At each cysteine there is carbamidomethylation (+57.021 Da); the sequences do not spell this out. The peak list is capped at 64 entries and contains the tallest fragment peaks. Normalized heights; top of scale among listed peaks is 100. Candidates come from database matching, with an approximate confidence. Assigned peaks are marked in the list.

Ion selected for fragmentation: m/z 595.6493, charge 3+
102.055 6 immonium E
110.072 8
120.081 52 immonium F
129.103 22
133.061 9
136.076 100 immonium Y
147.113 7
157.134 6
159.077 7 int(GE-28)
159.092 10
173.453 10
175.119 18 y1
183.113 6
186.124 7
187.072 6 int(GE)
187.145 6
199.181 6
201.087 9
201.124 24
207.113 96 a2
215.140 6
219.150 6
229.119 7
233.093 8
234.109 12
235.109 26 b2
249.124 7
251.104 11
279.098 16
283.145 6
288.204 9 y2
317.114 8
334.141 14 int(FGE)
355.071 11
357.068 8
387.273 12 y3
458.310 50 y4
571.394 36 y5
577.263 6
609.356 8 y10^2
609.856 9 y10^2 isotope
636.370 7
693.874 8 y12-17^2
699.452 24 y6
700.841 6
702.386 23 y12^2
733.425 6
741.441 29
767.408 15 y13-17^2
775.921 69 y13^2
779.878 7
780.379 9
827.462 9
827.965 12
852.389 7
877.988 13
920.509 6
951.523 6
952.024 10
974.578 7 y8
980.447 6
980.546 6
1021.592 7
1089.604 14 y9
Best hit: AYFGEKDFQQIAVIR (prob. 99%)
Formula: C83H125N21O23; Mass error: +0.2 ppm; Intensity explained: 61%; Bonds covered: 11 of 14; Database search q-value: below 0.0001; Measured neutral mass: 1783.926 Da; Order not shown by the fragments: A1-Y2, G4-E5, F8-Q9

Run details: Sample conditions: organism: mouse cecal microbiota; treatment: 100% U-13C glucose labelling; medium: deoxygenated M9 medium with 0.3 g/L sodium thioglycolate; setting: anaerobic incubation. Peptides were produced with trypsin as the protease. These are HCD spectra acquired on Orbitrap Fusion Lumos.